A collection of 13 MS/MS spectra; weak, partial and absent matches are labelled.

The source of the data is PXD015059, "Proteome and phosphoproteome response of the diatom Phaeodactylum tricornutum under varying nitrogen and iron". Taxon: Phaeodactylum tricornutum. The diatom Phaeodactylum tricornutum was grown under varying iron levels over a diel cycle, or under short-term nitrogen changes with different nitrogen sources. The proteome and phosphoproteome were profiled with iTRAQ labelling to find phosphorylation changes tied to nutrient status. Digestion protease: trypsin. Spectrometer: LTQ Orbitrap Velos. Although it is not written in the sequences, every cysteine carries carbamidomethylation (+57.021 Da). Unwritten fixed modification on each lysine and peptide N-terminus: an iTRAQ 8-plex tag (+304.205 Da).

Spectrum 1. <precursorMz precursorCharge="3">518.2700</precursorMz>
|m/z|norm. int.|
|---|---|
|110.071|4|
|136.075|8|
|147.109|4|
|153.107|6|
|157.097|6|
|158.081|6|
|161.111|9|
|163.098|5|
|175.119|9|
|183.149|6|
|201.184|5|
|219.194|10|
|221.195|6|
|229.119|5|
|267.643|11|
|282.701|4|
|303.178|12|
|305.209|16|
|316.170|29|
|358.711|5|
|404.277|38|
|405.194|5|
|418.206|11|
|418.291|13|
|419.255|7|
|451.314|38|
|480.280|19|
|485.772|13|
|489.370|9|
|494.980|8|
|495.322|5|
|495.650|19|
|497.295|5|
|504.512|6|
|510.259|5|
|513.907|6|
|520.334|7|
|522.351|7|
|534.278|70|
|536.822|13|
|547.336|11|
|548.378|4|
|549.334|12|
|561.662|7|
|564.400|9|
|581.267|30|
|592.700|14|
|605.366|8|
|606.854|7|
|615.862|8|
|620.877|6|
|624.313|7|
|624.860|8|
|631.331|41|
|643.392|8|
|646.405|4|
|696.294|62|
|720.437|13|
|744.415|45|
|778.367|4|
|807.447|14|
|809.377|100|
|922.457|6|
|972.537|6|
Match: NDPILDYDGAR (prob. 99%)
PTMs: only the fixed ones; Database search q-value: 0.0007; Stretches of unproven order: G9-A10
Identified fragments: Imm-Y 136.075 | y(1) 175.119 | int LD 229.119 | y(3) 303.178 | y(7) 2+ 405.194 | y(4) 418.206 | b(1) 419.255 | y(9) 2+ 510.259 | b(2) 534.278 | y(5) 581.267 | b(3) 631.331 | y(6) 696.294 | b(4) 744.415 | y(7) 809.377 | y(8) 922.457 | b(6) 972.537

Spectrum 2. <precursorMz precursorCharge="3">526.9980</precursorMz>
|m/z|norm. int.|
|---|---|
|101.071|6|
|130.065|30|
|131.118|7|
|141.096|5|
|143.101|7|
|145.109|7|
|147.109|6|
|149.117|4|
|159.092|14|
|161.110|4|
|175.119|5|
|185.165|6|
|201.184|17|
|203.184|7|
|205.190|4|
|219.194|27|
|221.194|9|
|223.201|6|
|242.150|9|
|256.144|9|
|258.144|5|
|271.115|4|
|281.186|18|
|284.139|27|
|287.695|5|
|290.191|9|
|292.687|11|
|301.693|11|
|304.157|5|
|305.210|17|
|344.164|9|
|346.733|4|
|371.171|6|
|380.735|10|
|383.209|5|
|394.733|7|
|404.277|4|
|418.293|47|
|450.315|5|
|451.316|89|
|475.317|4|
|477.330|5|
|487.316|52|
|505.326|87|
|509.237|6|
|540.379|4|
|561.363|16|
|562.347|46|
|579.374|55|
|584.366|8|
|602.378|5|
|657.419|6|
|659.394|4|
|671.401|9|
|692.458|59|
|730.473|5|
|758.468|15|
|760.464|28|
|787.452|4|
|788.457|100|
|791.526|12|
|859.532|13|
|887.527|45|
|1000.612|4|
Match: LSPWVLQK (prob. 99%)
PTMs: only the fixed ones; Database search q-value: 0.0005; Stretches of unproven order: none
Identified fragments: Imm-Q 101.071 | Imm-W 159.092 | int LQ 242.150 | int PW-CO 256.144 | int PW 284.139 | y(2) 2+ 290.191 | tag ion 305.210 | y(3) 2+ 346.733 | int SPW 371.171 | int PWV 383.209 | b(1) 418.293 | y(1) 451.316 | a(2) 477.330 | b(2)-H2O 487.316 | b(2) 505.326 | y(2)-H2O 561.363 | y(2)-NH3 562.347 | y(2) 579.374 | b(3)-H2O 584.366 | b(3) 602.378 | y(3) 692.458 | a(4) 760.464 | b(4) 788.457 | y(4) 791.526 | a(5) 859.532 | b(5) 887.527 | b(6) 1000.612

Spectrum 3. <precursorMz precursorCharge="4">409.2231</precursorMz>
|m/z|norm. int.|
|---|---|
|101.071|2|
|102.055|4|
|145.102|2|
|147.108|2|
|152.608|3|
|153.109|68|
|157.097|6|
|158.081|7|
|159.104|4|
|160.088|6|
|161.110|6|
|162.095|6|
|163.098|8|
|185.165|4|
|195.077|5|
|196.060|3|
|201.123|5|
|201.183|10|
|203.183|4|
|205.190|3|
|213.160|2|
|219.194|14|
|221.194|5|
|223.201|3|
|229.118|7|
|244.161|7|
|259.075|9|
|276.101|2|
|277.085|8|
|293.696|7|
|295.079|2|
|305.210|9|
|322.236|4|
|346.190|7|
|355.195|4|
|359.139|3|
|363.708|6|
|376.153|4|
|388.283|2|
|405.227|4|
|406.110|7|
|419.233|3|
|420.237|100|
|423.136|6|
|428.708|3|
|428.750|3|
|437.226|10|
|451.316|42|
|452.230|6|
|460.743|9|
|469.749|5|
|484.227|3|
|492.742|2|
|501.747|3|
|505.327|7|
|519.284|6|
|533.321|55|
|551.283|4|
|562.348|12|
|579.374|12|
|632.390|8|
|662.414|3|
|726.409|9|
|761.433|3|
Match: DLVEM[Oxidation]M[Oxidation]QK (prob. 99%)
PTMs: oxidation on M5 and oxidation on M6; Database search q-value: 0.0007; Stretches of unproven order: none
Identified fragments: Imm-Q 101.071 | Imm-E 102.055 | int LV-CO 185.165 | int VE-CO 201.123 | int LV 213.160 | int VE 229.118 | int EM[Oxidation]-H2O 259.075 | int M[Oxidation]Q 276.101 | int EM[Oxidation] 277.085 | int M[Oxidation]M[Oxidation] 295.079 | tag ion 305.210 | y(3)-NH3 2+ 355.195 | y(3) 2+ 363.708 | int VEM[Oxidation] 376.153 | y(4)-CH4SO 2+ 405.227 | b(1) 420.237 | int M[Oxidation]M[Oxidation]Q 423.136 | y(4)-NH3 2+ 428.708 | y(4) 2+ 437.226 | y(1) 451.316 | y(5)-CH4SO 2+ 469.749 | y(5)-H2O 2+ 492.742 | y(5) 2+ 501.747 | a(2) 505.327 | y(6)-CH4SO 2+ 519.284 | b(2) 533.321 | y(6) 2+ 551.283 | y(2)-NH3 562.348 | y(2) 579.374 | b(3) 632.390 | y(3)-CH4SO 662.414 | y(3) 726.409 | b(4) 761.433

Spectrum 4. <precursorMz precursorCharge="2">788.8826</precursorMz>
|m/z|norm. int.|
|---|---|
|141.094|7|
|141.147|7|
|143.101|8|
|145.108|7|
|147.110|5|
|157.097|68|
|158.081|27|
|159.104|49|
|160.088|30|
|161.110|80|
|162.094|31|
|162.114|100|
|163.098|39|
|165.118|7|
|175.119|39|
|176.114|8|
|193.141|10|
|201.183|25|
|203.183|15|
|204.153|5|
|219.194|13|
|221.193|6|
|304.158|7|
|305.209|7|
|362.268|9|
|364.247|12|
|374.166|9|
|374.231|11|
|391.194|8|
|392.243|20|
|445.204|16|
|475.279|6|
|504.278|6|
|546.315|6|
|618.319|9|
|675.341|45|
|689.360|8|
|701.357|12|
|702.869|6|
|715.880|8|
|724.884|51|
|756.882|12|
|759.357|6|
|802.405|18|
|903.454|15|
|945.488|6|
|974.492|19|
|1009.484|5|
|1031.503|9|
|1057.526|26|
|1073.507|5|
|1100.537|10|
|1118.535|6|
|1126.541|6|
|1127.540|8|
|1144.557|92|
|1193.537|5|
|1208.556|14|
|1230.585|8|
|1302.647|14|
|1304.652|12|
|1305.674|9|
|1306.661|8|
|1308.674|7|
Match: SM[Oxidation]ATTM[Oxidation]NLSER (prob. 90%)
PTMs: oxidation on M2 and oxidation on M6; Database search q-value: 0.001; Stretches of unproven order: M2-M6
Identified fragments: y(1) 175.119 | y(2) 304.158 | a(1) 364.247 | y(3)-NH3 374.166 | y(3) 391.194 | b(1) 392.243 | b(2)-CH4SO 475.279 | y(4) 504.278 | b(3)-CH4SO 546.315 | y(5) 618.319 | y(6)-CH4SO 701.357 | precursor-CH4SO 2+ 756.882 | y(7)-CH4SO 802.405 | y(8)-CH4SO 903.454 | y(9)-CH4SO 974.492 | b(7) 1073.507

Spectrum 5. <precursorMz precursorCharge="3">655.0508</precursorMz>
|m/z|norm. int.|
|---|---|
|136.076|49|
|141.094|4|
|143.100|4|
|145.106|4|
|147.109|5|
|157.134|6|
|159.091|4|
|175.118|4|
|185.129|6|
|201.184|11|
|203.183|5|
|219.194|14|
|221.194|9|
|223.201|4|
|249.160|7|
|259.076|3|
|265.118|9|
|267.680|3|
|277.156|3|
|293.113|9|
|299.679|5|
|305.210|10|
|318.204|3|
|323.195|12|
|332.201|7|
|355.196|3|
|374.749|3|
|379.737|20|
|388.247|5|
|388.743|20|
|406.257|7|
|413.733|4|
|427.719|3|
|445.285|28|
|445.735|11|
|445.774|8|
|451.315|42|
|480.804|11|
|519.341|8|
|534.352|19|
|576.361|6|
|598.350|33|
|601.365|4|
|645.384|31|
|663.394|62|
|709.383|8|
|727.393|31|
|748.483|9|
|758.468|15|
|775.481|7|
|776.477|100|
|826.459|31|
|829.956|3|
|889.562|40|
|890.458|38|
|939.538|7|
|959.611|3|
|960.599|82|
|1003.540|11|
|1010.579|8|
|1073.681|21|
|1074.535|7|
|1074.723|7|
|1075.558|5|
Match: TLGSLIAIYEM[Oxidation]K (prob. 99%)
PTMs: oxidation on M11; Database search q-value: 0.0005; Stretches of unproven order: none
Identified fragments: Imm-Y 136.076 | int IA-CO 157.134 | int IA 185.129 | int YE-CO 265.118 | y(2)-CH4SO 2+ 267.680 | int YE 293.113 | y(2) 2+ 299.679 | tag ion 305.210 | y(3)-H2O 2+ 355.196 | b(1) 406.257 | y(4)-CH4SO 2+ 413.733 | y(4) 2+ 445.735 | y(1) 451.315 | b(2) 519.341 | y(2)-CH4SO 534.352 | b(3) 576.361 | y(2) 598.350 | b(4)-H2O 645.384 | b(4) 663.394 | y(3)-H2O 709.383 | y(3) 727.393 | a(5) 748.483 | b(5)-H2O 758.468 | b(5) 776.477 | y(4)-CH4SO 826.459 | b(6) 889.562 | y(4) 890.458 | y(5)-CH4SO 939.538 | b(7) 960.599 | y(5) 1003.540 | y(6)-CH4SO 1010.579 | b(8) 1073.681

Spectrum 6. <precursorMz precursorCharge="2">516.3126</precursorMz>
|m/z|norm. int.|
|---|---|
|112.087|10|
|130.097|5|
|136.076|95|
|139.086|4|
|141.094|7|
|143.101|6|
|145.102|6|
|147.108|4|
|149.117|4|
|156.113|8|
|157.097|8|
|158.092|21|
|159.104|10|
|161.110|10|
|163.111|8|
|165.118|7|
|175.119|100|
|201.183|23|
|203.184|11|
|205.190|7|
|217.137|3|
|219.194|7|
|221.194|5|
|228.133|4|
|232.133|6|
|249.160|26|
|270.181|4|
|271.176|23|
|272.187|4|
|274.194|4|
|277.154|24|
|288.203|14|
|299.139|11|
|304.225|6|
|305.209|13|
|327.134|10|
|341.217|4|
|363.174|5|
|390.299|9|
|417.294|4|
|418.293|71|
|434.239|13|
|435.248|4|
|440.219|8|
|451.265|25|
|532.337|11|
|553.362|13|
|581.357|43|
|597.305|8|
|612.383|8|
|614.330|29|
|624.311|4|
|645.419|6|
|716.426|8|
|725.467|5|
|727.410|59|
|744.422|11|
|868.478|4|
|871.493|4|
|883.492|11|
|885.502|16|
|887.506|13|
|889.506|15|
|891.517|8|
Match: no reliable match

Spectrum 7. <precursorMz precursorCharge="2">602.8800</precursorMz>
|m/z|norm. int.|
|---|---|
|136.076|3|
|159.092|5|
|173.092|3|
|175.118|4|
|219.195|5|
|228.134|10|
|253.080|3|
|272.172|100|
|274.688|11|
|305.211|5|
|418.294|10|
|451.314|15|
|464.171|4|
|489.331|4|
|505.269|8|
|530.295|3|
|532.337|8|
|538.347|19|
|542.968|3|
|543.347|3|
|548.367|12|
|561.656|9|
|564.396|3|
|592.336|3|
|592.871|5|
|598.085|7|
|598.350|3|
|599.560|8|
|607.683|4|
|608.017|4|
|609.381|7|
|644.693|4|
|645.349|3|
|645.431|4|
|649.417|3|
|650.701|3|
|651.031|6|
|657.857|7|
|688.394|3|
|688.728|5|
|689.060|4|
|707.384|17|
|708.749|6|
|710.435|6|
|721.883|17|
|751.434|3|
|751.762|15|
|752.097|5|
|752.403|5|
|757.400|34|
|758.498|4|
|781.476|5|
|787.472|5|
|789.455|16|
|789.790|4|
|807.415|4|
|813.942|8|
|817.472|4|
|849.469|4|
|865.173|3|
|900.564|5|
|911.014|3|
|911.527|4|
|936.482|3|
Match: unidentified

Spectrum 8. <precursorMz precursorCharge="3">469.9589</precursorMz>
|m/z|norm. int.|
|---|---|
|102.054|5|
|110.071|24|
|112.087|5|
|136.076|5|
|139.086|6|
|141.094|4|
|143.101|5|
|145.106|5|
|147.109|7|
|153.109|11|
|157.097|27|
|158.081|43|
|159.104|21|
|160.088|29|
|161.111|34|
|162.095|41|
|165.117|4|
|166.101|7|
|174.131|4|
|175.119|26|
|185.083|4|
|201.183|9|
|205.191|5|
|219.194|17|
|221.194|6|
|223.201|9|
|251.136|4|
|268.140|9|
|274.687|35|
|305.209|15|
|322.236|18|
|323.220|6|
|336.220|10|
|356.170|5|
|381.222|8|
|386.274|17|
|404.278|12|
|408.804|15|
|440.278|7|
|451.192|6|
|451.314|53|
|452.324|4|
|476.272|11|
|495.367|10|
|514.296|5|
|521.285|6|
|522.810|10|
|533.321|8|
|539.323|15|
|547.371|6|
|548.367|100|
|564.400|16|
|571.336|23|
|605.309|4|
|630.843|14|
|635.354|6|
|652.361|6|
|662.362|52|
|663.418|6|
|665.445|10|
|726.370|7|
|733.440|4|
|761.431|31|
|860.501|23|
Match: VEEVVPK (prob. 85%); alternatively something unlisted (prob. 15%)
PTMs: only the fixed ones; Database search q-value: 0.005; Stretches of unproven order: none
Identified fragments: Imm-E 102.054 | y(2) 2+ 274.687 | tag ion 305.209 | b(1) 404.278 | y(1) 451.314 | b(2) 533.321 | y(2) 548.367 | b(3) 662.362 | a(4) 733.440 | b(4) 761.431 | b(5) 860.501

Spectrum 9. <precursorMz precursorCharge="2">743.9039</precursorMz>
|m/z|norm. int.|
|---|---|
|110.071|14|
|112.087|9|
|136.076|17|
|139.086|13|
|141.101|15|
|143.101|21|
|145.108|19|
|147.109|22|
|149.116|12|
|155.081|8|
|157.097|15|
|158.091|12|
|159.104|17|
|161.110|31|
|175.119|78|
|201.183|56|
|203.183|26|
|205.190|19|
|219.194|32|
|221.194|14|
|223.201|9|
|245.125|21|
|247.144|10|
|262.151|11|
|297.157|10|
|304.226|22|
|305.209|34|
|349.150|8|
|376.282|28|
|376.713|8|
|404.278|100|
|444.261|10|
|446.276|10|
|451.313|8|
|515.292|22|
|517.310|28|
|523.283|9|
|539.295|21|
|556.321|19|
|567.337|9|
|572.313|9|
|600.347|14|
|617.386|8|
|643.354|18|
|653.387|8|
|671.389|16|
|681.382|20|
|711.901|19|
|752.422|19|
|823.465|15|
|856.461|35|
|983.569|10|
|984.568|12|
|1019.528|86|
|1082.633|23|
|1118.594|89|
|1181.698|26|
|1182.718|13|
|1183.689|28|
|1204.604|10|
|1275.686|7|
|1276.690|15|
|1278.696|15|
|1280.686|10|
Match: VYNAAM[Oxidation]AALSR (prob. 98%)
PTMs: oxidation on M6; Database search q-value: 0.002; Stretches of unproven order: A8-L9
Identified fragments: Imm-R-NH3 112.087 | Imm-Y 136.076 | y(1)-NH3 158.091 | y(1) 175.119 | y(2)-NH3 245.125 | y(2) 262.151 | int YNA 349.150 | a(1) 376.282 | b(1) 404.278 | y(4) 446.276 | y(5) 517.310 | b(2) 567.337 | y(6)-CH4SO 600.347 | a(3) 653.387 | b(3) 681.382 | precursor-CH4SO 2+ 711.901 | b(4) 752.422 | b(5) 823.465 | y(9)-CH4SO 856.461 | y(10)-CH4SO 1019.528

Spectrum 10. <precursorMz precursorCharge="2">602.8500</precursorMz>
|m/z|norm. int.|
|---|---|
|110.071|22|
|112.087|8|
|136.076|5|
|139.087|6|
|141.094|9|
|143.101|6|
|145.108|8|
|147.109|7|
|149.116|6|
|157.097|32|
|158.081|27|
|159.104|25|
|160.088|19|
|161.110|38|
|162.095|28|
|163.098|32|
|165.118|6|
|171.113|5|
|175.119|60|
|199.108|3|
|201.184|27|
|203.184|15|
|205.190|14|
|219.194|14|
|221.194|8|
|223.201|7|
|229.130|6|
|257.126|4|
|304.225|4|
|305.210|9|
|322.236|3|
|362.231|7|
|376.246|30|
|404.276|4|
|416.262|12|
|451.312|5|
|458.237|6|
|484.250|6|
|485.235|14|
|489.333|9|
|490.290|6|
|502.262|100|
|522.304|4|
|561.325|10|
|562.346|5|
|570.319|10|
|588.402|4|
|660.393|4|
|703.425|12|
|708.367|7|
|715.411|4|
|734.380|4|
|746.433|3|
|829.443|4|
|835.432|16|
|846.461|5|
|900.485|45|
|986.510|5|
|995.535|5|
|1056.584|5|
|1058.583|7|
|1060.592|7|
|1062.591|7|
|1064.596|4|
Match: AIVDPTER (prob. 50%); alternatively something unlisted (prob. 50%)
Identified fragments: Imm-R-NH3 112.087 | y(1) 175.119 | tag ion 305.210 | b(1) 376.246 | y(4)-H2O 484.250 | y(4)-NH3 485.235 | b(2) 489.333 | y(4) 502.262 | b(3) 588.402 | b(4) 703.425 | y(7) 829.443

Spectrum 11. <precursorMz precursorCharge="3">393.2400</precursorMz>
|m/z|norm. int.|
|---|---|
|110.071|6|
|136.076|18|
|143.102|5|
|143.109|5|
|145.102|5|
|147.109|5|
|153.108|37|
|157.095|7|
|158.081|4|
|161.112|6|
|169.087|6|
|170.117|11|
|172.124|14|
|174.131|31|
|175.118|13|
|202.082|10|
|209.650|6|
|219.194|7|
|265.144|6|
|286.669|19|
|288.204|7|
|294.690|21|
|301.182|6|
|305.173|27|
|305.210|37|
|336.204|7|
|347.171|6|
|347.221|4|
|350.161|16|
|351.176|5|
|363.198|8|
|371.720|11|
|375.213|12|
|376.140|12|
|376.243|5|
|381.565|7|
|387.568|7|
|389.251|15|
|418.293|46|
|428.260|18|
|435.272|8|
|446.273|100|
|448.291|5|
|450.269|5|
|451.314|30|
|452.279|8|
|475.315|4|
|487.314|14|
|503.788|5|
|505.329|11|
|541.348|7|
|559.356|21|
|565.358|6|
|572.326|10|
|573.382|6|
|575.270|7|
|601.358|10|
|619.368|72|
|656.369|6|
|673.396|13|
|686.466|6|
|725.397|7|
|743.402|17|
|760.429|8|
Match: LSNLGTLR (prob. 90%)
PTMs: only the fixed ones; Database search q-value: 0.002; Stretches of unproven order: none
Identified fragments: y(1) 175.118 | int SN 202.082 | y(2) 288.204 | tag ion 305.210 | y(7)-H2O 2+ 371.720 | precursor-NH3 3+ 387.568 | y(3) 389.251 | b(1) 418.293 | y(4)-H2O 428.260 | y(4) 446.273 | b(2)-H2O 487.314 | b(2) 505.329 | y(5)-H2O 541.348 | y(5) 559.356 | b(3)-H2O 601.358 | b(3) 619.368 | y(6)-NH3 656.369 | y(6) 673.396 | y(7)-NH3 743.402 | y(7) 760.429

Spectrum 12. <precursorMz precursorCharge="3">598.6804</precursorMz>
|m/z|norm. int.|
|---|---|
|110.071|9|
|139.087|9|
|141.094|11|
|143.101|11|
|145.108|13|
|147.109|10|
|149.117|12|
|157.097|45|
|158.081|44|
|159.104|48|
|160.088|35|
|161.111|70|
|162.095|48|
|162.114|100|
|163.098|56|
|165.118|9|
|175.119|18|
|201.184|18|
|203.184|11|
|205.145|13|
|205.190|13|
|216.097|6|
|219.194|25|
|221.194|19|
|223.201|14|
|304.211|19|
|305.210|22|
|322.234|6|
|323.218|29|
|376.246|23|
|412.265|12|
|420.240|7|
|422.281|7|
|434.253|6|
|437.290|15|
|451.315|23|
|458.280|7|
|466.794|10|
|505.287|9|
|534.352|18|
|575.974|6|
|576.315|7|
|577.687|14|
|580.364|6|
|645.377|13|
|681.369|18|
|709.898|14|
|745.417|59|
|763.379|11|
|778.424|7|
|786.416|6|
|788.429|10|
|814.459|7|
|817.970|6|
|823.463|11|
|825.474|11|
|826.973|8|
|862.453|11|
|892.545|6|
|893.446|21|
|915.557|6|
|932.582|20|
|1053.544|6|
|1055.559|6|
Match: AEGGSGVPLDRK (prob. 70%); alternatively something unlisted (prob. 30%)
Identified fragments: y(2) 2+ 304.211 | tag ion 305.210 | b(1) 376.246 | y(1) 451.315 | y(5)-NH3 2+ 458.280 | y(5) 2+ 466.794 | b(2) 505.287 | y(10) 2+ 645.377 | y(11) 2+ 709.898 | b(6) 763.379 | b(7) 862.453 | y(5)-NH3 915.557 | y(5) 932.582

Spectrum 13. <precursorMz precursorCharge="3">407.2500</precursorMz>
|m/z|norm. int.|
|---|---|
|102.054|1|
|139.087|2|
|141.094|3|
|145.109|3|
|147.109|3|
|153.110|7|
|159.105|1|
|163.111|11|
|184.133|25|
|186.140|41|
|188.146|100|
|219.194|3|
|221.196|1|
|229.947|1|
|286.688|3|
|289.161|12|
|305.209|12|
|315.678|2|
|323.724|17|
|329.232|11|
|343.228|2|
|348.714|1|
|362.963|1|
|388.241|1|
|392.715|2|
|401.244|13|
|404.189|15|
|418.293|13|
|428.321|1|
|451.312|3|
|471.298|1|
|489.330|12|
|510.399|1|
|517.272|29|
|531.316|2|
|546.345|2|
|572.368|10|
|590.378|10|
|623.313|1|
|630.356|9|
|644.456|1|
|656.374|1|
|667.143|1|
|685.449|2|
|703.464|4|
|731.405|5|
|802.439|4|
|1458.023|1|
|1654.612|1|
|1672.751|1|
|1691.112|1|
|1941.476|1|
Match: LATLLDNR (prob. 95%)
PTMs: only the fixed ones; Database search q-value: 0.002; Stretches of unproven order: N7-R8
Identified fragments: y(2) 289.161 | tag ion 305.209 | y(5) 2+ 315.678 | y(7)-H2O 2+ 392.715 | precursor-H2O 3+ 401.244 | y(3) 404.189 | b(1) 418.293 | b(2) 489.330 | y(4) 517.272 | b(3)-H2O 572.368 | b(3) 590.378 | y(5) 630.356 | b(4)-H2O 685.449 | b(4) 703.464 | y(6) 731.405 | y(7) 802.439